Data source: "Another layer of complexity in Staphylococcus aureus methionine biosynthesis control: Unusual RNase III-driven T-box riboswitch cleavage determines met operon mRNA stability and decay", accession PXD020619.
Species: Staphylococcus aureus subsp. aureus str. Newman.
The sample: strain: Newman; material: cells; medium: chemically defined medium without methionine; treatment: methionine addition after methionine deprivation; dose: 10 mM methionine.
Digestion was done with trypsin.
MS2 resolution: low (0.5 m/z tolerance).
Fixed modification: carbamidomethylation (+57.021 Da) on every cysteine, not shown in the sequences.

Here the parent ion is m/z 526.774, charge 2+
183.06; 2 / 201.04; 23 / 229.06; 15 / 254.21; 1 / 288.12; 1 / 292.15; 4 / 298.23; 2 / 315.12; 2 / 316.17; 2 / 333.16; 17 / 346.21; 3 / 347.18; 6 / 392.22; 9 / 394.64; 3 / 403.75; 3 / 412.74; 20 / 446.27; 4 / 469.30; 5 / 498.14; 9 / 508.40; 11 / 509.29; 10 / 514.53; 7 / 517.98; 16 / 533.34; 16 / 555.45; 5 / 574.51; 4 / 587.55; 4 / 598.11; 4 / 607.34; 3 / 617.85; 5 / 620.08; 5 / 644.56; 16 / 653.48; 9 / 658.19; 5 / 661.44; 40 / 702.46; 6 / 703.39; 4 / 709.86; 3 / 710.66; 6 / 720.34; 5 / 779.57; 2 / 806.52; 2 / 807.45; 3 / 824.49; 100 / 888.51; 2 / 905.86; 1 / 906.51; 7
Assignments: 333.16 y2 +WK, 446.27 y3 +I, 533.34 y4 +S, 661.44 y5 +Q, 824.49 y6 +Y, 412.74 y6++, 469.30 y7++ +L, 229.06 b2 +DL, 392.22 b3 +Y, 607.34 b5 +QS, 720.34 b6 +I, 906.51 b7 +W, 806.52 y6-H2O, 807.45 y6-NH3, 702.46 b6-H2O, 201.04 a2, 517.98 prec-H2O++
Assignment: DLYQSIWK
Estimated confidence: confident, 99%
Bond coverage: 7 of 7; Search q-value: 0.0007; Stretches of unproven order: none